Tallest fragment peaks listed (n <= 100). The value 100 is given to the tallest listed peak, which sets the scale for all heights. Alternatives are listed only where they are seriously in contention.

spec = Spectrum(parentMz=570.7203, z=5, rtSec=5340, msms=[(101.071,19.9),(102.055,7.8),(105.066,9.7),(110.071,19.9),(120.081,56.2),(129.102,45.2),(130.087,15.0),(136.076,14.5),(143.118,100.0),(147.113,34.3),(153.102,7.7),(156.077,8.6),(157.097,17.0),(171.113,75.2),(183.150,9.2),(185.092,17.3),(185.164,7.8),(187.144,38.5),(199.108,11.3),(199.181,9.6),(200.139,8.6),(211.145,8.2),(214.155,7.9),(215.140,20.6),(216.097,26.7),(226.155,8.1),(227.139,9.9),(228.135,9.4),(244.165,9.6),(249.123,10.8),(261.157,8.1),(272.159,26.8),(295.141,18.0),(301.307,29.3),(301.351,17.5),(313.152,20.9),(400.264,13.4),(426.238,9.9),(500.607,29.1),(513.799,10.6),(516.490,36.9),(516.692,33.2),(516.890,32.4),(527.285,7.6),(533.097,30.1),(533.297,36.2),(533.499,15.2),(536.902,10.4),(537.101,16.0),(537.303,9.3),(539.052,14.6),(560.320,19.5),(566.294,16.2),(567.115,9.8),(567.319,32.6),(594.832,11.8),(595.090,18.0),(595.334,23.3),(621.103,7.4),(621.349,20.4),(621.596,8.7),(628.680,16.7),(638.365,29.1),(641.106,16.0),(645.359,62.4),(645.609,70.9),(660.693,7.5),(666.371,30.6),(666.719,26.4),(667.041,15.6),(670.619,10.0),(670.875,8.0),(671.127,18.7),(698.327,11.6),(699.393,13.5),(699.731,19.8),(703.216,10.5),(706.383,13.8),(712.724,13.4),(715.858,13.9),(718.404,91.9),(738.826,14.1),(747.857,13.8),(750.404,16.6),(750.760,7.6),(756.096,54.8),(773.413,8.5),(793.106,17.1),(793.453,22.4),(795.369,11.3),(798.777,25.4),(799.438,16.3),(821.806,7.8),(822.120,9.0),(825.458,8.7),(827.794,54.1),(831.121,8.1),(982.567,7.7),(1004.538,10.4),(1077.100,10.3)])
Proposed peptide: GLTPSQIGVILRDSHGVAQVRFVTGNK
Chance of being right: 0.99
Molecular formula: C125H209N39O37
Cleavages seen: 14 of 26
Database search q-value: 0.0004
Organism: Mus musculus
Observed mass: 2848.565 Da
Annotated peaks: 147.11: y1; 261.16: y2; 560.32: y10^2; 638.37: y12^2; 750.40: y14^2; 500.61: y14^3; 628.68: y17^3; 666.37: y18^3; 699.39: y19^3; 1077.10: y20^2; 718.40: y20^3; 756.10: y21^3; 798.78: y22^3; 827.79: y23^3; 516.49: y24^5; 171.11: b2; 272.16: b3; 129.10: y1-H2O; 130.09: y1-NH3; 153.10: b2-H2O; 566.29: b6-H2O; 143.12: a2; 244.17: a3; 567.12: precursor-H2O^5; 567.32: precursor-NH3^5; 228.14: int. GVA; 295.14: int. PSQ-H2O; 313.15: int. PSQ; 426.24: int. PSQI; 101.07: immonium Q; 110.07: immonium H; 120.08: immonium F; 516.69: y24^5 isotope; 516.89: y24^5 2nd isotope; 699.73: y19^3 isotope

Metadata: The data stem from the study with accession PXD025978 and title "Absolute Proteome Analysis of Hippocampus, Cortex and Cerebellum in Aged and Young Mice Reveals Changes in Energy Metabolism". The sample was prepared from Mus musculus. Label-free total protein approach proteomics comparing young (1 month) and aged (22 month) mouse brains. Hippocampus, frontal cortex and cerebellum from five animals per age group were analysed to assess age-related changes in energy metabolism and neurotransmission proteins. Recorded for this sample: strain: C57BL/10J; extract: SDS lysate, MED FASP LysC and trypsin digest. The digestion used trypsin. Mass spectrometer Q Exactive HF, fragmentation HCD.